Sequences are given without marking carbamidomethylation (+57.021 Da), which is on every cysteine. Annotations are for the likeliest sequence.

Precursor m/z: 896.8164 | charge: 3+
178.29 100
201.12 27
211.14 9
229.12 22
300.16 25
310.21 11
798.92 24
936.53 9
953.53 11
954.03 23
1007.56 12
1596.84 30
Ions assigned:
936.53,y(8)
1007.56,y(9) +A
1596.84,y(14)
798.92,y(14) 2+
953.53,y(17) 2+ +PLV
229.12,b(2) +DI
300.16,b(3) +A
201.12,a(2)
211.14,internal PL
310.21,internal PLV
954.03,y(17) 2+ isotope
Top hit: DIALGGQGAPLVPAFHHALLAHPTER
Match confidence: 0.60
Observed mass: 2687.427 Da

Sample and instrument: Taxonomy: Escherichia coli. Protease used: trypsin. Instrument: Orbitrap Fusion Lumos.